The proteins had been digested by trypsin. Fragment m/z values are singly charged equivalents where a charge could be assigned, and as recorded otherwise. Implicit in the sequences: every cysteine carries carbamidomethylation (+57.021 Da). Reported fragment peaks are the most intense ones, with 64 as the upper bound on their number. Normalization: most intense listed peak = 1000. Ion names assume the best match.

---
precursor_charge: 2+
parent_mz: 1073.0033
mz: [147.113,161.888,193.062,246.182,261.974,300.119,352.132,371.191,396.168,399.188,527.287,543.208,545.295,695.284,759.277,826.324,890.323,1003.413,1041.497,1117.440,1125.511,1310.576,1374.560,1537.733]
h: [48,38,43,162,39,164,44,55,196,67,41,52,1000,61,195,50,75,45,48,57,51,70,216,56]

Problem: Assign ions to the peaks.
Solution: 147.11 y_1, 246.18 y_2, 545.30 y_5, 396.17 b_3, 543.21 b_4, 759.28 b_6, 890.32 b_7, 1003.41 b_8, 1117.44 b_9, 1374.56 b_12, 527.29 y_5-H2O, 695.28 b_6-CH4SO, 826.32 b_7-CH4SO, 300.12 PSD internal, 371.19 AADI internal, 399.19 PSDV internal

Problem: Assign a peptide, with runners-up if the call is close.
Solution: [Gln->pyro-Glu]-QFHM[Oxidation]TDMLNAADIIPSDVK
Assignment confidence: very high

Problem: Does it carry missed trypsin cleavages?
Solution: No site was missed.

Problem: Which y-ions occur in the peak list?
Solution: y1, y2 and y5.

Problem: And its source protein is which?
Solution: Ribonuclease Oy (LOC113497283, A0A7E5VW61, Trichoplusia ni), residues 161 to 179.

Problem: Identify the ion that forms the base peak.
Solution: m/z 545.295 is labelled y_5, which refers to the last 5 residues (PSDVK), charge 1+.